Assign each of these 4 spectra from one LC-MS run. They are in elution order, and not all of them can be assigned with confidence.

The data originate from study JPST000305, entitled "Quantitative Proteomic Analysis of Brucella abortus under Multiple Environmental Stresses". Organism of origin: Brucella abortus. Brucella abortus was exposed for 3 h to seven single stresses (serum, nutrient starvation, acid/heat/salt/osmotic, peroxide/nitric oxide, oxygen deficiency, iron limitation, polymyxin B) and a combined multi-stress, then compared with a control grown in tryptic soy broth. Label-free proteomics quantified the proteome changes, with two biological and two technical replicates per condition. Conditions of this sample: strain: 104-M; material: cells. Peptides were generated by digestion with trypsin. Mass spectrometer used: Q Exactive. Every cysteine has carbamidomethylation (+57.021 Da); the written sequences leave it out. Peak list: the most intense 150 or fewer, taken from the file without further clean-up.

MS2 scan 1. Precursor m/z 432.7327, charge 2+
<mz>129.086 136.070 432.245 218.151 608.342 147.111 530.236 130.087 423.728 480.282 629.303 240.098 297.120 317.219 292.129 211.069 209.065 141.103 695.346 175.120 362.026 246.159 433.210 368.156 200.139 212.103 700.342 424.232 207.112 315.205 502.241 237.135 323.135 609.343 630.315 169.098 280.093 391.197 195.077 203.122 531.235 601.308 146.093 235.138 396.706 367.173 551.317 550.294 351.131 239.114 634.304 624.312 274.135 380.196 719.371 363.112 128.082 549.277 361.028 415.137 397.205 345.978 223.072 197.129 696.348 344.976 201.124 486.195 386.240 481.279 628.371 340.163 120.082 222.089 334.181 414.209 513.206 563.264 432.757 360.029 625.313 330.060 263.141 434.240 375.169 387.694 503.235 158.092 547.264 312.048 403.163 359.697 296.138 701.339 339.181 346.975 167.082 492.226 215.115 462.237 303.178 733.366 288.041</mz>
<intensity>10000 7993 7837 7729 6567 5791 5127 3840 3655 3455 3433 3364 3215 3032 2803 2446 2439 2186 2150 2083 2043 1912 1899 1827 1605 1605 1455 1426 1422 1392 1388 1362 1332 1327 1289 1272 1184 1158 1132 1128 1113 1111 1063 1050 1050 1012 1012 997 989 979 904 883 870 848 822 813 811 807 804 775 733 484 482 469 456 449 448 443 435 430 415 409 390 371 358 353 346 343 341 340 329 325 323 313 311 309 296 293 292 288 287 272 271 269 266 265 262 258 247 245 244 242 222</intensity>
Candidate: QQGAYVAK
Confidence in the match: high, 99%
Fragment assignments:
147.11 y1
218.15 y2
317.22 y3
480.28 y4
551.32 y5
608.34 y6
130.09 y1-NH3
200.14 y2-H2O
201.12 y2-NH3
719.37 y7-NH3
239.11 b2-H2O
240.10 b2-NH3
296.14 b3-H2O
297.12 b3-NH3
367.17 b4-H2O
368.16 b4-NH3
530.24 b5-H2O
629.30 b6-H2O
700.34 b7-H2O
423.73 precursor-H2O(2+)
263.14 YV internal
292.13 GAY internal
391.20 GAYV internal
424.23 precursor-H2O(2+) M+1
531.24 b5-H2O M+1
609.34 y6 M+1
701.34 b7-H2O M+1

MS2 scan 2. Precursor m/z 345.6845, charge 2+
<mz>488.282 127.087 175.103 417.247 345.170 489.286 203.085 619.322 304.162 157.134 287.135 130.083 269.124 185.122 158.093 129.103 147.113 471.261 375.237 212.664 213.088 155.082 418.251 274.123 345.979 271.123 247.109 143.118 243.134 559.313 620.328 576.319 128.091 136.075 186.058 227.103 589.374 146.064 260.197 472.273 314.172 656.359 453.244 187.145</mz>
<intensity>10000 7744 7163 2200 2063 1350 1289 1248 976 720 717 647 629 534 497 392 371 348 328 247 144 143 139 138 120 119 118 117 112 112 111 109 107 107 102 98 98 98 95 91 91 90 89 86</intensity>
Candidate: GGQMGLK
Confidence in the match: low, 50%
Fragment assignments:
147.11 y1
260.20 y2
576.32 y5
129.10 y1-H2O

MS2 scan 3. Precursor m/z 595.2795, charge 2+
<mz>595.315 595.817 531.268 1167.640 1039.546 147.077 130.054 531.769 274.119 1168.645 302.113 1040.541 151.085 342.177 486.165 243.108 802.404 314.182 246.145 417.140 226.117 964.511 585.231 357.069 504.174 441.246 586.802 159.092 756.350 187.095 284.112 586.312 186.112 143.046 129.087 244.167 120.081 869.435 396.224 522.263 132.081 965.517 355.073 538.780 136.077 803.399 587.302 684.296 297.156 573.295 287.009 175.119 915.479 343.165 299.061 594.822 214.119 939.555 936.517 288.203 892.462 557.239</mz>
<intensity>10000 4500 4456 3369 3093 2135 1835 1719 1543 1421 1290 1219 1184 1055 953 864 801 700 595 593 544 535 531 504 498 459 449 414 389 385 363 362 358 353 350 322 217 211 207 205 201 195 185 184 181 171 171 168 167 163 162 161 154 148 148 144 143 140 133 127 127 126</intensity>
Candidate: DWDSVVGANVQ
Confidence in the match: fairly high, 85%
Fragment assignments:
147.08 y1
246.15 y2
302.11 b2
417.14 b3
504.17 b4
342.18 y3-H2O
343.17 y3-NH3
486.17 b4-H2O
585.23 b5-H2O
684.30 b6-H2O
274.12 a2
243.11 GAN internal
159.09 imm. W

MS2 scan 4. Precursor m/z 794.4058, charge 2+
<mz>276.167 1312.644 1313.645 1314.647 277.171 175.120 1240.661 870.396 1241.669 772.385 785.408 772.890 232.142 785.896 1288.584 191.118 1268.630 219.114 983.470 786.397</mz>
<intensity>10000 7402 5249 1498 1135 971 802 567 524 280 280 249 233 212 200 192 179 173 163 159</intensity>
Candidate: unidentified